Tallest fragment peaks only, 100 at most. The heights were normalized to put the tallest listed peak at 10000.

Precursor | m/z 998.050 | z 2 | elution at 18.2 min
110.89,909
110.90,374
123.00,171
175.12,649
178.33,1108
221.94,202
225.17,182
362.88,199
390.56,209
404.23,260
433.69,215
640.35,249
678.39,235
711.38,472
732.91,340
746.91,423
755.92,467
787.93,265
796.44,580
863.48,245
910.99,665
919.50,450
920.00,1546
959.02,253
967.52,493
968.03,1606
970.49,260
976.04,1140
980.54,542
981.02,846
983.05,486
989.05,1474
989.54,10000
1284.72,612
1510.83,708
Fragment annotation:
175.12: y1
404.23: y3
640.35: y5
1284.72: y9
1510.83: y11
755.92: y11++
920.00: y14++
711.38: b6
746.91: b11++
796.44: b12++
910.99: b14++
787.93: b12-NH3++
989.05: parent-H2O++
989.54: parent-NH3++
Possible identities: {"RLSQPESAEK(tmt)HVTQR": "very high, 99%"}
Formula: C81[13C]4H144N27[15N]O27; Monoisotopic mass: 1994.0860 Da; Source protein: Apoptotic chromatin condensation inducer in the nucleus (ACIN1, Q9UKV3); Measured neutral mass: 1994.085 Da

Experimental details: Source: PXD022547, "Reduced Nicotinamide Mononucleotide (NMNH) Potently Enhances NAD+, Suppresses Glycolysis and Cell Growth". Material from Homo sapiens was analysed. Experimental condition: material: cultured cells. The proteins had been digested by trypsin. Mass spectrometer Orbitrap Fusion Lumos, fragmentation HCD.